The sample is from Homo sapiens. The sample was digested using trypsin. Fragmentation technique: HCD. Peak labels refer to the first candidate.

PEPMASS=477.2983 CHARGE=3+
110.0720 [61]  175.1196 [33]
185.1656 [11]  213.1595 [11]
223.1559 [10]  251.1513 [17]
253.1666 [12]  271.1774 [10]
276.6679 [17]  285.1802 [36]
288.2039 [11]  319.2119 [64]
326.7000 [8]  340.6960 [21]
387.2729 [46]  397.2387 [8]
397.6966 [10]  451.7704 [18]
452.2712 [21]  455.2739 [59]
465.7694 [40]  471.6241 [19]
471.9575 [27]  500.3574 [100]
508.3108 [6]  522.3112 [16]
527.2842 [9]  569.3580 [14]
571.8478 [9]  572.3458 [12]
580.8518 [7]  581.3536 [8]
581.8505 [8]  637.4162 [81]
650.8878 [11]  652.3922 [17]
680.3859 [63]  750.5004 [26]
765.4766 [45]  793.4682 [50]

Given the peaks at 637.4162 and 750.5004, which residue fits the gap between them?
The separation is 113.0842, consistent with leucine or isoleucine (L/I) at residue mass 113.0841.

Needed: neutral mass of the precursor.
Take the m/z, subtract 1.00728, multiply what remains by 3, and you get 1428.873 Da.

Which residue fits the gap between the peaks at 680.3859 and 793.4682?
Gap 113.0823: leucine or isoleucine (L/I), residue mass 113.0841.

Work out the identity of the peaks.
y1 +R = 175.1196; y2 +I = 288.2039; y3 +V = 387.2729; y4 +L = 500.3574; y5 +H = 637.4162; y5++ = 319.2119; y6 +L = 750.5004; y11++ = 580.8518; b5 = 455.2739; b6++ +P = 276.6679; b7 +Q = 680.3859; b7++ = 340.6960; b8 +L = 793.4682; b8++ = 397.2387; b9++ +H = 465.7694; b10++ +L = 522.3112; b11++ +V = 571.8478; y2-NH3 = 271.1774; y9-NH3++ = 508.3108; b2-NH3 = 253.1666; a7 = 652.3922; a8 = 765.4766; prec-NH3+++ = 471.6241; LV-CO internal = 185.1656; LV internal = 213.1595; LH-CO internal = 223.1559; LH internal = 251.1513; H immonium = 110.0720; prec-NH3+++ isotope = 471.9575; y11++ isotope = 581.3536; y11++ 2nd isotope = 581.8505

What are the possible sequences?
IRAGGPQLHLVIR (confident, 99%)

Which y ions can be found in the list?
y1, y2, y3, y4, y5, y6 and y11.

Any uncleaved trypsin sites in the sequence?
1 missed, following R2.

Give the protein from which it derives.
PDZ domain-containing protein MAGIX (MAGIX, Q9H6Y5), residues 194 to 206.